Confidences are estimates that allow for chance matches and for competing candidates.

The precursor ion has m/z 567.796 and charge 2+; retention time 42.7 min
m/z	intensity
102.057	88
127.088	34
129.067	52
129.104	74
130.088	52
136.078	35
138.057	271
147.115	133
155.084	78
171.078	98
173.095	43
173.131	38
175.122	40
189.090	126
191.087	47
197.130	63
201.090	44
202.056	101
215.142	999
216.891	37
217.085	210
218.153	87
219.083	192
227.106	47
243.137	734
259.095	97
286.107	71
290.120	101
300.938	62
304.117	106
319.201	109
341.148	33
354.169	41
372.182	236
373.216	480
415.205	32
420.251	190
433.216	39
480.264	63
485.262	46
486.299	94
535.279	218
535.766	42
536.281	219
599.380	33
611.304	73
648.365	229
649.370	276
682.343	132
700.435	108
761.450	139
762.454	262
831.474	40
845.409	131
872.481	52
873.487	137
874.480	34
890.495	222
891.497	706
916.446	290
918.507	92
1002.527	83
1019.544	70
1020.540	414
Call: TDSMTIIPEK - very likely
Molecular formula: C48H83N11O18S
Calculated mass: 1133.5638 Da
Cleavages seen: 7 of 9
Peak annotations: 147.115 = y1 | 373.216 = y3 | 486.299 = y4 | 599.380 = y5 | 700.435 = y6 | 831.474 = y7 | 918.507 = y8 | 217.085 = b2 | 304.117 = b3 | 129.104 = y1-H2O | 130.088 = y1-NH3 | 286.107 = b3-H2O | 189.090 = a2 | 102.057 = E immonium
Likely co-fragmented peptide: IEELLDTTAK (2+), giving 218.153 = y2 | 243.137 = b2 | 319.201 = y3 | 372.182 = b3 | 420.251 = y4 | 535.279 = y5 | 648.365 = y6 | 761.450 = y7 | 890.495 = y8 | 1019.544 = y9

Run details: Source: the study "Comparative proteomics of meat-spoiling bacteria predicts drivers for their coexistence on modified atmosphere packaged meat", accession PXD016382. Sample details: material: bacterial cells; medium: meat simulation medium; time: exponential growth phase. Proteins were subjected to digestion with trypsin. These are HCD spectra acquired on Q Exactive HF-X.